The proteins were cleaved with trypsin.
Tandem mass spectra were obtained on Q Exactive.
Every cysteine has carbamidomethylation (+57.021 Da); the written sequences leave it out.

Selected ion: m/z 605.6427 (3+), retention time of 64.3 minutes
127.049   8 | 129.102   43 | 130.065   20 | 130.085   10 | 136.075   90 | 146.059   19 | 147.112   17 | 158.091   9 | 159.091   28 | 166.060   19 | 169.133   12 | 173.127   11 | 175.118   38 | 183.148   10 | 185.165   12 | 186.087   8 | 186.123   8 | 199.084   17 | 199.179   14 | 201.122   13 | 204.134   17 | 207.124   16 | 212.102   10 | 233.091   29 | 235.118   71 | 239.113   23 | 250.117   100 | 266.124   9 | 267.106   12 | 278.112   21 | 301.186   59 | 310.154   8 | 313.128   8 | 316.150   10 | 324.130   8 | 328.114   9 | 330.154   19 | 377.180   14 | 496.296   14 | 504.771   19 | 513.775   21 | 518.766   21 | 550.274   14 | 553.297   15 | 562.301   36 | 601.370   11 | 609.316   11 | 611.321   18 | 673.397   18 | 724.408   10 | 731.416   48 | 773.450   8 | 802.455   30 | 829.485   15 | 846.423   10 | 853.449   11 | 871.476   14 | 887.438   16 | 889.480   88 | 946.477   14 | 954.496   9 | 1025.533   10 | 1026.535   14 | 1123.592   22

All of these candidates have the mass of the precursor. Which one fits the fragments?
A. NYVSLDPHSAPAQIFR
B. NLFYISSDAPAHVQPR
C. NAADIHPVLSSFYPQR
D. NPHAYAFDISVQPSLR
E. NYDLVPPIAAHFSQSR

Candidate A.

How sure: very high, 99%
Peak labels:
| m/z | ion |
|---|---|
| 250.12 | a2+ |
| 136.08 | Y immonium |
| 889.48 | y8+ |
| 235.12 | int. PH |
| 731.42 | y6+ |
| 175.12 | y1+ |
| 562.30 | y10++ |
| 802.46 | y7+ |
| 1123.59 | y10+ |
| 513.78 | y9++ |
| 278.11 | b2+ |
| 504.77 | y9-H2O++ |
| 207.12 | int. PH-CO |
| 553.30 | y10-H2O++ |
| 871.48 | y8-H2O+ |
| 1026.54 | y9+ |
| 377.18 | b3+ |
| 201.12 | int. SL |
| 173.13 | int. SL-CO |
| 316.15 | int. SLD |
| 158.09 | y1-NH3+ |